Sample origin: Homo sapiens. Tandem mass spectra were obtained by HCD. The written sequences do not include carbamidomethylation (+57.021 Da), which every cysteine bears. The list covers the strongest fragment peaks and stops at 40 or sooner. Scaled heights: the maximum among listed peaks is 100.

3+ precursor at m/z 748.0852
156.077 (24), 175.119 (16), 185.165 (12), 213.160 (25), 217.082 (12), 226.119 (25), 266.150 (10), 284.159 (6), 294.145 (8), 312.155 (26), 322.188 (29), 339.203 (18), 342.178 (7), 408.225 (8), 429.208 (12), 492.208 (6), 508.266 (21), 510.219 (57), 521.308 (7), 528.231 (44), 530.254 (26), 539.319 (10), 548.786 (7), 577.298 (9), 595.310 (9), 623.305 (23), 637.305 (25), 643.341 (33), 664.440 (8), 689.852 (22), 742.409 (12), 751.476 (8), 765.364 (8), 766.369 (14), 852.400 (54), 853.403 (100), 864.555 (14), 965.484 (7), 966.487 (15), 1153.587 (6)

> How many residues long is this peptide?
21 residues long.

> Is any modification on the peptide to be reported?
Negative.

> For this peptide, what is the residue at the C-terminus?
Histidine, i.e. H.

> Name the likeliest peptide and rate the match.
VLLPQLSLPQGPEQVLTSSVH
Assignment confidence: very strong
Other contenders: none

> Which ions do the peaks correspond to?
y1 (156.077), y3 (342.178), y4 (429.208), y5 (530.254), y6 (643.341), y7 (742.409), y10^2 (548.786), y11 (1153.587), y11^2 (577.298), y13^2 (689.852), b2 (213.160), b6 (664.440), b7 (751.476), b8 (864.555), a2 (185.165), internal LPQ (339.203), internal PQLSL (539.319)

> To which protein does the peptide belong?
KN motif and ankyrin repeat domain-containing protein 4 (KANK4, Q5T7N3), residues 472 to 492.